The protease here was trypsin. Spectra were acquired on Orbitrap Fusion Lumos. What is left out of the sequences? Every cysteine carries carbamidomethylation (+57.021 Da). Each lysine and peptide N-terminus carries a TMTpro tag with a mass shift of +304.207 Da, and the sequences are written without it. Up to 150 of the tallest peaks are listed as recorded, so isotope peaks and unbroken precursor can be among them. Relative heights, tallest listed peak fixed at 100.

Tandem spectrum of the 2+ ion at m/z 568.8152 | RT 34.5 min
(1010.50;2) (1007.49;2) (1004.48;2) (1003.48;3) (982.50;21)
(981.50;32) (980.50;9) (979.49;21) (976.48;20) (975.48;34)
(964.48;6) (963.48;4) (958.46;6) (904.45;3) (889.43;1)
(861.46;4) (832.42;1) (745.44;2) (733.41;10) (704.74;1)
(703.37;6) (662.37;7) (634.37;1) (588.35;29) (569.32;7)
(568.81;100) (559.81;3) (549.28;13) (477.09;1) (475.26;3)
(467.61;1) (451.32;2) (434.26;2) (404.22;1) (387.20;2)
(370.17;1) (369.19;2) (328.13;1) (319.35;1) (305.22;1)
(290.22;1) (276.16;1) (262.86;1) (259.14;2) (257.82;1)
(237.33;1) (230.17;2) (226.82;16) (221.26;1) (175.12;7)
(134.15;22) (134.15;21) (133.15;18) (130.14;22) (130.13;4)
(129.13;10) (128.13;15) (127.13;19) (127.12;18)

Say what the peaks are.
175.12 -> y1, 276.16 -> y2, 404.22 -> y3, 475.26 -> y4, 588.35 -> y5, 703.37 -> y6, 434.26 -> b1, 549.28 -> b2, 662.37 -> b3, 733.41 -> b4, 861.46 -> b5, 259.14 -> y2-17, 387.20 -> y3-17, 634.37 -> a3, 559.81 -> precursor-18^2, 568.81 -> precursor^2, 305.22 -> tag ion, 127.12 -> tag reporter, 127.13 -> tag reporter, 128.13 -> tag reporter, 129.13 -> tag reporter, 130.13 -> tag reporter, 130.14 -> tag reporter, 133.15 -> tag reporter, 134.15 -> tag reporter, 134.15 -> tag reporter, 569.32 -> precursor^2 iso1

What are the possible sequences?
{"EDLAQTR": 0.99}

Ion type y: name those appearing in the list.
y1, y2, y3, y4, y5 and y6.

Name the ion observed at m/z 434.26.
The peak at m/z 434.26 is b1: the first residue (E), charge 1+.

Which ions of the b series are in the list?
b1, b2, b3, b4 and b5.

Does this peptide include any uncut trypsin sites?
No missed cleavages.